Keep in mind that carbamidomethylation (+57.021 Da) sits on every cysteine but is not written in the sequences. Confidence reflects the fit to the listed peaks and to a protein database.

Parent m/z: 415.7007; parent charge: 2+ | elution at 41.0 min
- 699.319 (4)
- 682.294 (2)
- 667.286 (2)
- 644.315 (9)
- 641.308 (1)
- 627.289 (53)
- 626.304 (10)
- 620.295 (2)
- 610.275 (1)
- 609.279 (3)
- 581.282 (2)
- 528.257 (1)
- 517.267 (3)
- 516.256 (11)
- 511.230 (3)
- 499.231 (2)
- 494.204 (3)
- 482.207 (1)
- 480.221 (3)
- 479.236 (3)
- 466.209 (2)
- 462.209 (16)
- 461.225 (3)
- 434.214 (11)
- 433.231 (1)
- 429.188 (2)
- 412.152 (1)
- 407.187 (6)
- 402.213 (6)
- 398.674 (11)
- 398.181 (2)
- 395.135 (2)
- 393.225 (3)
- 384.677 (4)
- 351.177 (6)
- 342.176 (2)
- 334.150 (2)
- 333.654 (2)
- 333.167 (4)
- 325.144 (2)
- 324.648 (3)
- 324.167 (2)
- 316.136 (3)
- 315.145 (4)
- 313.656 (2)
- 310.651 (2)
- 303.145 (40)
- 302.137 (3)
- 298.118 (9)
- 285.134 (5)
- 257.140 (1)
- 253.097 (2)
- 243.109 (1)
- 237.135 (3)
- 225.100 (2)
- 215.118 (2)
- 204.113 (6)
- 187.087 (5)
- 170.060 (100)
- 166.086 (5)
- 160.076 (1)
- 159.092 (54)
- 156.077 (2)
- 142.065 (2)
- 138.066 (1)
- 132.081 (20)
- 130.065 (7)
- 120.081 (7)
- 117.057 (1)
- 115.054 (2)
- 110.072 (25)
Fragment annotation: y1 +F = 166.086, y2 +H = 303.145, y3 +V = 402.213, y4 +N = 516.256, y5 +Q = 644.315, b2 +WQ = 315.145, b3 +N = 429.188, b4 +V = 528.257, y2-H2O = 285.134, y4-NH3 = 499.231, y5-NH3 = 627.289, b2-NH3 = 298.118, b4-NH3 = 511.230, b5-NH3++ = 324.648, p-NH3++ = 407.187, int. VH = 237.135, int. QN = 243.109, int. QNV = 342.176, int. NVH = 351.177, int. QNVH = 479.236, imm H = 110.072, imm F = 120.081, imm W = 159.092
Interpretation: WQNVHF - high, 99%
Chemical formula: C40H51N11O9
Precursor error: -0.3 ppm
Backbone bonds with an ion: 5 of 5
Observed mass: 829.387 Da
Order not shown by the fragments: none

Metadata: The sample was taken from Homo sapiens. The spectra were recorded with HCD fragmentation.